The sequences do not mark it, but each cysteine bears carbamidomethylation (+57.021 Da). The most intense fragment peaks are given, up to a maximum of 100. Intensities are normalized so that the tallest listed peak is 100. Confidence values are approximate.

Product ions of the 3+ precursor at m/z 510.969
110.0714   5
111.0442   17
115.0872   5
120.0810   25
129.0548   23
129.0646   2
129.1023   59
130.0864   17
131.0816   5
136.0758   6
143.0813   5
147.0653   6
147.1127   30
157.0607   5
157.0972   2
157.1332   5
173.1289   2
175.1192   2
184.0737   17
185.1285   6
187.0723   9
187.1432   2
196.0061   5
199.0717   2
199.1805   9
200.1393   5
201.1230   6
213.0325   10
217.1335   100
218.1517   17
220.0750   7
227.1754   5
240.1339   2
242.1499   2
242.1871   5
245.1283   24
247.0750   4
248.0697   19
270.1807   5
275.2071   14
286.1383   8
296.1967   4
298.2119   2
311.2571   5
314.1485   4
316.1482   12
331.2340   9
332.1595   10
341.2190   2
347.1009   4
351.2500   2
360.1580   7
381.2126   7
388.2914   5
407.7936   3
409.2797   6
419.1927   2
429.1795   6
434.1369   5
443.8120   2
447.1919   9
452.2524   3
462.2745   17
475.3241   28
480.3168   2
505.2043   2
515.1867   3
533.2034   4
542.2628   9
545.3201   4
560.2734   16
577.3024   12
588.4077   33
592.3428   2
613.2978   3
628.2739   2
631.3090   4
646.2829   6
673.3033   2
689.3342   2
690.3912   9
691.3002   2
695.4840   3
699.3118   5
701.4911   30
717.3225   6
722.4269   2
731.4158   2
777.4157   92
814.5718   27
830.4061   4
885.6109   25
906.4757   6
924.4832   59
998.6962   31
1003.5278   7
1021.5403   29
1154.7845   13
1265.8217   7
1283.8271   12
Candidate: SCEGVLALLLSLKK
Confidence: confident
PTMs: only the fixed ones | Elemental formula: C68H123N17O20S | Calculated monoisotopic mass: 1529.8851 Da | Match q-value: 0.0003 | Source protein: Vacuolar protein sorting-associated protein 45 (NEMVEDRAFT_v1g229729, A7S9U5) | Position in protein: 158-171 | Measured neutral mass: 1529.885 Da
Fragment ions: [(129.1023, "y1-H2O"), (130.0864, "y1-NH3"), (147.1127, "y1"), (220.0750, "a2"), (248.0697, "b2"), (270.1807, "internal GVL"), (275.2071, "y2"), (286.1383, "internal EGV"), (298.2119, "internal LAL"), (341.2190, "internal GVLA"), (347.1009, "internal CEG"), (351.2500, "y6^2"), (388.2914, "y3"), (407.7936, "y7^2"), (434.1369, "b4"), (475.3241, "y4"), (505.2043, "a5"), (515.1867, "b5-H2O"), (533.2034, "b5"), (588.4077, "y5"), (628.2739, "b6-H2O"), (646.2829, "b6"), (699.3118, "b7-H2O"), (701.4911, "y6"), (717.3225, "b7"), (722.4269, "y13^2"), (814.5718, "y7"), (830.4061, "b8"), (885.6109, "y8"), (998.6962, "y9"), (1154.7845, "y11"), (1265.8217, "y12-H2O"), (1283.8271, "y12")]

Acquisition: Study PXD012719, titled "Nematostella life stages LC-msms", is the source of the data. The sample analysed here came from Nematostella vectensis. For digestion, trypsin was used. For these measurements the instrument was Q Exactive. Fragment m/z values are singly charged equivalents where a charge could be assigned, and as recorded otherwise.